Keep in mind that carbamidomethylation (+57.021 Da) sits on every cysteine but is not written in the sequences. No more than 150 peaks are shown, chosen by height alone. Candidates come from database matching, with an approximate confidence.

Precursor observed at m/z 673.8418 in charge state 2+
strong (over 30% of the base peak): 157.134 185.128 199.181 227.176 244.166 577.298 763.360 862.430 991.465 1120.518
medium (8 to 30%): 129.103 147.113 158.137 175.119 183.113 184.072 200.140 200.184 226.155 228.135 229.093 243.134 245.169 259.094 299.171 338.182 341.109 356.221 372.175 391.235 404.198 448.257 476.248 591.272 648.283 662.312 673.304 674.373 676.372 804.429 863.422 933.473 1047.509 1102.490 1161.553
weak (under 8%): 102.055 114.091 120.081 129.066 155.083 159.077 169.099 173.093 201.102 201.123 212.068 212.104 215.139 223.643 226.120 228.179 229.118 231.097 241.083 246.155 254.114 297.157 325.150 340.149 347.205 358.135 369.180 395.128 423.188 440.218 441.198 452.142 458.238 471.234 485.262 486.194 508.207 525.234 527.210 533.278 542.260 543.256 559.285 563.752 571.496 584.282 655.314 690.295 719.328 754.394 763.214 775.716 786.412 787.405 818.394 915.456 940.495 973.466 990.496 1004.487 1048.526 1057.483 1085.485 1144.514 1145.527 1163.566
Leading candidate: LIEEVTADETAR (confident)
Theoretical neutral mass: 1345.6725 Da | Bonds covered: 10 of 11 | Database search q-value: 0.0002 | Protein match: BPL/LPL catalytic domain-containing protein (SMACR_00725, A0A8S9A2F1) | Residues: 250-261 | Protein's organism: Sordaria macrospora | Order not fixed by the main ion series: none
Peak labels: y1 175.119, y2 246.155, y3 347.205, y4 476.248, y5 591.272, y6 662.312, y7 763.360, y8 862.430, y9 991.465, y10 1120.518, b2 227.176, b3 356.221, b4 485.262, y4-H2O 458.238, y9-H2O 973.466, a2 199.181, internal IEE 372.175, Imm-E 102.055, a2 iso1 200.184, b2 iso1 228.179
Another precursor seems to contribute: AINNEQVEGFPK [z=2] - y1 147.113, b2 185.128, y2 244.166, b3 299.171, y3 391.235, y4 448.257, b5 542.260, y5 577.298, y6 676.372, y7 804.429, y8 933.473, y9 1047.509, y10 1161.553

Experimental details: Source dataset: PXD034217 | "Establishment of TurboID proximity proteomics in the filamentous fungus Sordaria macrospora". Species: Sordaria macrospora. The sample: material: mycelium; medium: Sordaria Westergaard's medium with 50 nM biotin and 40 mg/L arginine; time: 4 days growth; treatment: biotin boost 10 µM, 30 min; extract: biotin affinity purification (Strep-Tactin). Digest: trypsin. The mass spectrometer used for acquisition was Q Exactive HF. Processing: isotope clusters collapsed and converted to charge 1; other peaks left as measured.